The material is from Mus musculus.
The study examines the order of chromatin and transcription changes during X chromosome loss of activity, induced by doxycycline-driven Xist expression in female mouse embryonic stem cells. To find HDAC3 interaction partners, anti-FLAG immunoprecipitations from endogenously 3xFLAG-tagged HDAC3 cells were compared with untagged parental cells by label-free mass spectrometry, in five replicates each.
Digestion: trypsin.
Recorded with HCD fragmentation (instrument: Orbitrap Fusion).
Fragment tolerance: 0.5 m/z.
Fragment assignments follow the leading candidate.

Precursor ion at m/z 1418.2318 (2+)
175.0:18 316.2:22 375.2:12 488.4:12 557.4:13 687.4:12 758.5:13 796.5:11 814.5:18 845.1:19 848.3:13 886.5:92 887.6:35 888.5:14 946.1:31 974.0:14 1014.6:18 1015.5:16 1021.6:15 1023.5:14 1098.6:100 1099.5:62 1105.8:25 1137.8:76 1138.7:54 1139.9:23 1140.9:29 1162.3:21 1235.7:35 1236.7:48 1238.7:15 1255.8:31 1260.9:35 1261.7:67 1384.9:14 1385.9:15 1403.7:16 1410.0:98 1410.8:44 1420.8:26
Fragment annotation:
175.0	y1
316.2	b3
375.2	y3
488.4	y4
557.4	b5
687.4	y6
758.5	y7
796.5	b7-H2O
814.5	b7
886.5	y8
887.6	y8 isotope
1014.6	b9
1098.6	y10
1099.5	y10 isotope
1235.7	y11
1238.7	b11-NH3
1255.8	b11
1260.9	y22^2
1384.9	b12
1385.9	b12 isotope
Sequence: LSDLQKEAEKLESEHPDQAQAILSR
Certainty: very high
Theoretical neutral mass: 2834.4410 Da
Precursor mass error: +2.8 ppm
Intensity explained: 47%
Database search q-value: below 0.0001
Species: Mus musculus
Observed mass: 2834.449 Da
Order taken from the database: L1-D3, L4-Q5, K6-E7, A8-E9, K10-L11, S13-E14, P16-D17, Q20-A21, L23-S24